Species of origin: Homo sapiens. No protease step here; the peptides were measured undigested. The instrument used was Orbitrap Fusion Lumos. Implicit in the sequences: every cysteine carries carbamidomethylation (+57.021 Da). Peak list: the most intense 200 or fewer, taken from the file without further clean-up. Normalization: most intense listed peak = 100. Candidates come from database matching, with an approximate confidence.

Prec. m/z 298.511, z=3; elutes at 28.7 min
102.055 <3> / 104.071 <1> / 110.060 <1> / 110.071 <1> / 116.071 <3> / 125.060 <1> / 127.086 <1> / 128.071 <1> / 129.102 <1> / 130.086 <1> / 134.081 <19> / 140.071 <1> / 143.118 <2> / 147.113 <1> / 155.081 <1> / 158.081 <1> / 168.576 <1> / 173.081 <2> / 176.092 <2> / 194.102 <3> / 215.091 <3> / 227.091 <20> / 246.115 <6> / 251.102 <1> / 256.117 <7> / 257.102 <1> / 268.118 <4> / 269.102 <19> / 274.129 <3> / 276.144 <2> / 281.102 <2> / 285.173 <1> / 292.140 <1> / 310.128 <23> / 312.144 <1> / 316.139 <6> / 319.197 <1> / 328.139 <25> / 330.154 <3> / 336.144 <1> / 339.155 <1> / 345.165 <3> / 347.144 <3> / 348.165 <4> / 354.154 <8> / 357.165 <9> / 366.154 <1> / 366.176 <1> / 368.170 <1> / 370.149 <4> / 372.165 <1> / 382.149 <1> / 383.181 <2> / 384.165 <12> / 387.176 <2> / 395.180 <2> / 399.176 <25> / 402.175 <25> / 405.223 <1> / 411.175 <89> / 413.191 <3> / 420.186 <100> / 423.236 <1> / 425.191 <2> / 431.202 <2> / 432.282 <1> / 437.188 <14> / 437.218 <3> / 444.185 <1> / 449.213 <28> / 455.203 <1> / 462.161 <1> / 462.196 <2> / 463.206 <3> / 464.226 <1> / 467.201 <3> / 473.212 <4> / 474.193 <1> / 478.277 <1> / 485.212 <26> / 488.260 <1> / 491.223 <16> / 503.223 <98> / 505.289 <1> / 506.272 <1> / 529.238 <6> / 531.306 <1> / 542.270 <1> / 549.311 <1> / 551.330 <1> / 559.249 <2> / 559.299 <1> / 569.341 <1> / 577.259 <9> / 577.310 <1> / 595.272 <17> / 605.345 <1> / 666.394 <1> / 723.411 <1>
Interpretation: AVGPHLTAK [tentative]
Precursor neutral mass: 892.511 Da
Peak labels:
- imm(H), 110.07
- y(1)-H2O+, 129.10
- y(1)-NH3+, 130.09
- a(2)+, 143.12
- y(1)+, 147.11
- y(5)++, 285.17
- y(3)+, 319.20
- y(4)+, 432.28
- y(5)-H2O+, 551.33
- y(5)+, 569.34
- y(6)+, 666.39
- y(7)+, 723.41